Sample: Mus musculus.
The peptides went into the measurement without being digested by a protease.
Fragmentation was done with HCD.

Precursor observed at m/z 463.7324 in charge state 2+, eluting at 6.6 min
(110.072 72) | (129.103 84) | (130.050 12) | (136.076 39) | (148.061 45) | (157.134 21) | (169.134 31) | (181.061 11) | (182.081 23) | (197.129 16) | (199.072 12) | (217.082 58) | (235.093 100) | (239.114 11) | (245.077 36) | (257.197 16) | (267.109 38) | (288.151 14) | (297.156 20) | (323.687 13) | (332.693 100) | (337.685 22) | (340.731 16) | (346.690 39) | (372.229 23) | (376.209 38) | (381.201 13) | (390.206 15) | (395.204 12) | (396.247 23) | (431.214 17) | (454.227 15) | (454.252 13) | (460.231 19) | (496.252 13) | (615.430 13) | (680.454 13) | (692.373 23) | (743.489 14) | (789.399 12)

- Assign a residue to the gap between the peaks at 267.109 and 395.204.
  The difference is 128.095, which corresponds to lysine (K), residue mass 128.095.

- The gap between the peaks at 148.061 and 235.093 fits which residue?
  The step is 87.032; serine (S) has residue mass 87.032 and matches it.

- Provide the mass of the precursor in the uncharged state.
  First m/z − 1.00728, then × 2: 925.450 Da.

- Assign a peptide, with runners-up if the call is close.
  1. HEKTPVSE - confident, 99%

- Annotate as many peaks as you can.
  148.061 (y1), 235.093 (y2), 431.214 (y4), 789.399 (y7), 267.109 (b2), 395.204 (b3), 496.252 (b4), 297.156 (b5^2), 692.373 (b6), 346.690 (b6^2), 390.206 (b7^2), 130.050 (y1-H2O), 217.082 (y2-H2O), 288.151 (b5-H2O^2), 337.685 (b6-H2O^2), 381.201 (b7-H2O^2), 239.114 (a2), 169.134 (internal PV-CO), 197.129 (internal PV), 110.072 (H immonium)

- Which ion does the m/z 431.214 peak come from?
  Peak at m/z 431.214, assigned y4: the last 4 residues (PVSE), charge 1+.

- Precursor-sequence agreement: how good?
  The theoretical value, m/z 463.7325, yields a relative error of -0.3 ppm.

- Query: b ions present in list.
  b2, b3, b4, b5, b6 and b7.